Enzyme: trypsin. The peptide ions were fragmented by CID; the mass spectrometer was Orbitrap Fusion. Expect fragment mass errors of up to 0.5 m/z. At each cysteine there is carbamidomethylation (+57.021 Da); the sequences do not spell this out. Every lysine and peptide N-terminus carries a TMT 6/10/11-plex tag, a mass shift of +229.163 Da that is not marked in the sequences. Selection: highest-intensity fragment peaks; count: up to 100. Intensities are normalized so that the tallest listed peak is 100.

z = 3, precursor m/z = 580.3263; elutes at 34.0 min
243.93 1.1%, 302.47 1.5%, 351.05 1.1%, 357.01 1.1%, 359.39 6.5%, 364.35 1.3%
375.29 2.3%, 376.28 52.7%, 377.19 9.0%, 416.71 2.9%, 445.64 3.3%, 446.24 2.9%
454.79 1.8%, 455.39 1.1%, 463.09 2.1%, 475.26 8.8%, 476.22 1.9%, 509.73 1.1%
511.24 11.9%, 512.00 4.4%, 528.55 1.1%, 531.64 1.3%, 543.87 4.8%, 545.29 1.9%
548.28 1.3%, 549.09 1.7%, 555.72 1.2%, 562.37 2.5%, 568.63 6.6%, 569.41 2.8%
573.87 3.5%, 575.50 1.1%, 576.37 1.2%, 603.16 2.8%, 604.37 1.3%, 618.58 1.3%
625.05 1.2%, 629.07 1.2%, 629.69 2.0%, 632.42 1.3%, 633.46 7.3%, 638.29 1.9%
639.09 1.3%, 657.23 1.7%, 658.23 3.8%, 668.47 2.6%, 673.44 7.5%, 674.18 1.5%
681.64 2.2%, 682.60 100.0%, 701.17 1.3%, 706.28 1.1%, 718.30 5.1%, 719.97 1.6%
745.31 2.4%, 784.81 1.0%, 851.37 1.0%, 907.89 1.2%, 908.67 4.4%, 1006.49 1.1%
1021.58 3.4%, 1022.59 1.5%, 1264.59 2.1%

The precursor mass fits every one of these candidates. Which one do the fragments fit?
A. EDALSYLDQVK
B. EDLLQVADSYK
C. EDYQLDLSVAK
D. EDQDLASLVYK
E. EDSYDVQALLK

A, namely EDALSYLDQVK. Count the b and y ions that match: 14 for A, 4 for B, 3 for C, 8 for D and 4 for E.

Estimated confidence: 99%
What each peak is: y1 376.28; y1 isotope 377.19; b6-H2O++ 445.64; y2 475.26; y2 isotope 476.22; b7++ 511.24; b8++ 568.63; y3 603.16; y9++ 633.46; b4 658.23; b10-H2O++ 673.44; b10++ 682.60; y4 718.30; b5 745.31; b7 1021.58; b7 isotope 1022.59; b9 1264.59